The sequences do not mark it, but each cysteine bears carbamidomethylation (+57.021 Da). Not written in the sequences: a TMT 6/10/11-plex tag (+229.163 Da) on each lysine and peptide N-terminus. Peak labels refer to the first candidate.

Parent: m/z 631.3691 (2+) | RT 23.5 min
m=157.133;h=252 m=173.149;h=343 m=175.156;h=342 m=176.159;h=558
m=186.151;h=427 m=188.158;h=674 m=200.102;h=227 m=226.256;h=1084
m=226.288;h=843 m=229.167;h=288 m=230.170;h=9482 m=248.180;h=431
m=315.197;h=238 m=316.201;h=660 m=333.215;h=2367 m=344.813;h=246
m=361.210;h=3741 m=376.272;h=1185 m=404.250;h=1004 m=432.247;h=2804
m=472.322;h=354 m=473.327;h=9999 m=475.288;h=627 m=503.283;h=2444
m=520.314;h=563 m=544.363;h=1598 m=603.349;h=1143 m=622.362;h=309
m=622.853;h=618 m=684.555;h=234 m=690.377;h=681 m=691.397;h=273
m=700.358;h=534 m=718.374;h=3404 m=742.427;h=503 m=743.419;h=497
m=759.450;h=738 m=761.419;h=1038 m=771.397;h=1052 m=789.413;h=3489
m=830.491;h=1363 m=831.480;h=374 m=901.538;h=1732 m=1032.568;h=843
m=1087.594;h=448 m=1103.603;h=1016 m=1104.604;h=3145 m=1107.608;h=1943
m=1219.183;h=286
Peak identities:
mz,ion
376.272,y1
473.327,y2
544.363,y3
316.201,y4²⁺
759.450,y5
830.491,y6
901.538,y7
361.210,b1
432.247,b2
503.283,b3
718.374,b5
789.413,b6
742.427,y5-NH3
700.358,b5-H2O
771.397,b6-H2O
333.215,a1
404.250,a2
475.288,a3
690.377,a5
761.419,a6
622.362,precursor-H2O²⁺
622.853,precursor-NH3²⁺
200.102,int. AQ
230.170,intact tag
Leading candidate: MAAQSAPK (prob. 0.99)
Modifications: only the fixed ones
Formula: C49[13C]8H98N12[15N]2O15S
Explained intensity: 75%
Protein match: Chromatin target of PRMT1 protein (CHTOP, Q9Y3Y2)
Organism: Homo sapiens
Residues the ladder does not order: none

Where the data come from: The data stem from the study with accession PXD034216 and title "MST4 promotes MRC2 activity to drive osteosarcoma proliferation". The sample was obtained from Homo sapiens. Sample conditions: strain: SaOS-2; material: osteosarcoma cells; tmt mix: MST4 overexpression and empty vector control, three replicates each. Proteins were proteolysed with trypsin. The spectra come from Orbitrap Fusion, and fragmentation was by HCD.